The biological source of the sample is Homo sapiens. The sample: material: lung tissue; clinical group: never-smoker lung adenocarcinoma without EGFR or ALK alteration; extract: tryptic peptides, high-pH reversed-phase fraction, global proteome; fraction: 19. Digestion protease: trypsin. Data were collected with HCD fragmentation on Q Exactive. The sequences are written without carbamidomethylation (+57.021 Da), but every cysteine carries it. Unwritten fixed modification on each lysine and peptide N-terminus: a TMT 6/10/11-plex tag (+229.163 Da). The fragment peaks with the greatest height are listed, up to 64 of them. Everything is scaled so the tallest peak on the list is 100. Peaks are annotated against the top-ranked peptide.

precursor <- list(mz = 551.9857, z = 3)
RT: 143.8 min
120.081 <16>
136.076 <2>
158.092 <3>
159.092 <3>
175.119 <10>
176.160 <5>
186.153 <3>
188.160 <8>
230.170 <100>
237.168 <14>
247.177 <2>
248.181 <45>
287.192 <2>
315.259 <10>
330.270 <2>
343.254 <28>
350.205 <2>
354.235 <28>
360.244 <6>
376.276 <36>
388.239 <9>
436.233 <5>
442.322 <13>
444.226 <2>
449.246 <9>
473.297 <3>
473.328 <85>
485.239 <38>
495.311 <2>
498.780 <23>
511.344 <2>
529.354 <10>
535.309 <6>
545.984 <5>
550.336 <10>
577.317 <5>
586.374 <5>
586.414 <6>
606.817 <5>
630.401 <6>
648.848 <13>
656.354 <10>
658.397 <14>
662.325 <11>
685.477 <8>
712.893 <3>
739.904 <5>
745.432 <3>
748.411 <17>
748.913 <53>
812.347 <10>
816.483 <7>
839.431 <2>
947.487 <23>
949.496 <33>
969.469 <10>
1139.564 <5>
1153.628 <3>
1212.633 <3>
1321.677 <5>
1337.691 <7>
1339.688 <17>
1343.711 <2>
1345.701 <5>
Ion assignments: y1 +K 376.276; y2 +P 473.328; y2^2+ 237.168; y3 +L 586.414; y4 +V 685.477; y7^2+ +SSD[Cation:Na] 498.780; y9 +SE 1212.633; y9^2+ 606.817; y10^2+ +V 656.354; b1 +L 343.254; b2 +V 442.322; b3 +S 529.354; b4 +E 658.397; b5 +S 745.432; b7 +SD[Cation:Na] 969.469; b3-H2O 511.344; a1 315.259; a4 630.401; prec-H2O^3+ 545.984; tag ion 230.170
Candidate: LVSESSDVLPK + a sodium ion in place of a proton (+21.982 Da) (site open) [probable, 90%]
Observed mass: 1652.935 Da